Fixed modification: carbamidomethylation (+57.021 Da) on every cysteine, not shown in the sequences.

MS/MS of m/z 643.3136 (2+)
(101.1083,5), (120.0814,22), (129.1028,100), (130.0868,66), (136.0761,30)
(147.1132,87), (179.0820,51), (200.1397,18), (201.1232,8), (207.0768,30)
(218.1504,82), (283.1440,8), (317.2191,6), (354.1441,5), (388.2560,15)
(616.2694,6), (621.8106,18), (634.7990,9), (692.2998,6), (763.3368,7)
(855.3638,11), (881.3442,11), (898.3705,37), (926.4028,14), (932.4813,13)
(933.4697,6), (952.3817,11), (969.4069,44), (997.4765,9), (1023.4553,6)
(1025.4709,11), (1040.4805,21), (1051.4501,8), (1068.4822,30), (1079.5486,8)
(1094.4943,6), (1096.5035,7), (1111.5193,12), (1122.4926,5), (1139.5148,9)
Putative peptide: [+43.0058]-YFSERGDAVAK
ID confidence: 0.99
Mods: carbamylation on the N-terminus; Elemental formula: C56H84N16O19; Calculated mass: 1284.6099 Da; Error: +2.2 ppm; Bond coverage: 6 of 10; From protein: Proteasome activator complex subunit 2 (PSME2, Q9UL46); Protein positions: 167-177; Taxon: Homo sapiens; Observed mass: 1284.613 Da
Marked peaks:
(101.1083,5) <imm(K)>, (120.0814,22) <imm(F)>, (129.1028,100) <y1-H2O>, (130.0868,66) <y1-NH3>, (136.0761,30) <imm(Y)>
(147.1132,87) <y1>, (179.0820,51) <a1>, (200.1397,18) <y2-H2O>, (201.1232,8) <y2-NH3>, (207.0768,30) <b1>
(218.1504,82) <y2>, (283.1440,8) <?>, (317.2191,6) <y3>, (354.1441,5) <b2>, (388.2560,15) <y4>
(616.2694,6) <?>, (621.8106,18) <?>, (634.7990,9) <parent-NH3 2+>, (692.2998,6) <?>, (763.3368,7) <?>
(855.3638,11) <?>, (881.3442,11) <b7-NH3>, (898.3705,37) <b7>, (926.4028,14) <?>, (932.4813,13) <y9>
(933.4697,6) <?>, (952.3817,11) <b8-NH3>, (969.4069,44) <b8>, (997.4765,9) <?>, (1023.4553,6) <?>
(1025.4709,11) <?>, (1040.4805,21) <a9>, (1051.4501,8) <b9-NH3>, (1068.4822,30) <b9>, (1079.5486,8) <y10>
(1094.4943,6) <?>, (1096.5035,7) <?>, (1111.5193,12) <a10>, (1122.4926,5) <b10-NH3>, (1139.5148,9) <b10>

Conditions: This sample is of Homo sapiens origin. Sample conditions: material: lung tissue; clinical group: lung squamous cell carcinoma tumor; method: label-free LC-MS/MS, Q Exactive, basic reversed-phase fractionation; fraction: bRPLC fraction 04. Protease for the digest: trypsin. Fragmented using HCD.